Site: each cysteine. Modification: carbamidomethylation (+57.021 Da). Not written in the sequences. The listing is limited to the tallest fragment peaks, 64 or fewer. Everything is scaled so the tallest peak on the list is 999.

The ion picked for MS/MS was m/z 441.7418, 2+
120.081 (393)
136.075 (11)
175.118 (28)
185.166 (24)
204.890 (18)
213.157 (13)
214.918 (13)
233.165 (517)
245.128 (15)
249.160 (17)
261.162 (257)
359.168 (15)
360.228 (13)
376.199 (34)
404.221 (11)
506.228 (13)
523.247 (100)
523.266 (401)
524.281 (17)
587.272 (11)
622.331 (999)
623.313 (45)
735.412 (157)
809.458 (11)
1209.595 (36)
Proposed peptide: FLVFNSR
Match confidence: near certain, 99%
Elemental formula: C42H63N11O10
Error: -7.8 ppm
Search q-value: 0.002
Precursor neutral mass: 881.469 Da
Labelled peaks:
120.081 immonium F
175.118 y1
233.165 a2
245.128 y2-17
261.162 b2
359.168 y3-17
360.228 b3
376.199 y3
506.228 y4-17
523.266 y4
622.331 y5
735.412 y6

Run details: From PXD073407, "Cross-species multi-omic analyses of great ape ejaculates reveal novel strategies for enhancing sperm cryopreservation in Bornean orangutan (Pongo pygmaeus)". Organisms in this study: Pan troglodytes and Pongo pygmaeus. Experimental condition: material: sperm cells. Proteins were digested with trypsin. Note that the instrument was Orbitrap Fusion.